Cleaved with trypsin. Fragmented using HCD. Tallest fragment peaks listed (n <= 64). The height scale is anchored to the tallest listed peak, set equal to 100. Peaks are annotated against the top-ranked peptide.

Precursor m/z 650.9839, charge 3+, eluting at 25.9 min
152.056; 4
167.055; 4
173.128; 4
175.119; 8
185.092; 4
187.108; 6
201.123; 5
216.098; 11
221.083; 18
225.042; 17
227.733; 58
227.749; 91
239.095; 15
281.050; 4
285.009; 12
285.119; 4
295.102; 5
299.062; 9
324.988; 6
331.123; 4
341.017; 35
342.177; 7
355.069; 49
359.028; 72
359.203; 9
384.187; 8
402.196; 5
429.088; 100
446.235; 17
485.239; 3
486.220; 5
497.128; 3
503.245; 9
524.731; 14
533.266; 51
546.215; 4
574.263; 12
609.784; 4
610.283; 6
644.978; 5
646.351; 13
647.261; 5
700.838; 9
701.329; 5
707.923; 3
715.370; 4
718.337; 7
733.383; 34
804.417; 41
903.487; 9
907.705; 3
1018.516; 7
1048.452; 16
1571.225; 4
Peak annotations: 175.119: y1 +R; 359.203: y3 +PS; 446.235: y4 +S; 533.266: y5 +S; 646.351: y6 +L; 733.383: y7 +S; 804.417: y8 +A; 903.487: y9 +V; 1018.516: y10 +D; 216.098: b2 +QS; 402.196: b4 +SV; 503.245: b5 +T; 718.337: b7 +SQ; 1048.452: b10 +SQD; 342.177: y3-NH3; 715.370: y7-H2O; 285.119: b3-H2O; 384.187: b4-H2O; 485.239: b5-H2O; 486.220: b5-NH3; 644.978: precursor-H2O+++; 331.123: int(SQD)
Best hit: QSSVTSQSQDVASLSSPSR
Certainty: 99%
Mods: none
Formula: C77H131N25O34
Precursor error: +0.4 ppm
Explained intensity: 32%
Bond coverage: 13 of 18
Residues whose order the peaks leave open: Q1-S2, S3-V4, S6-Q7, S8-Q9, P17-S18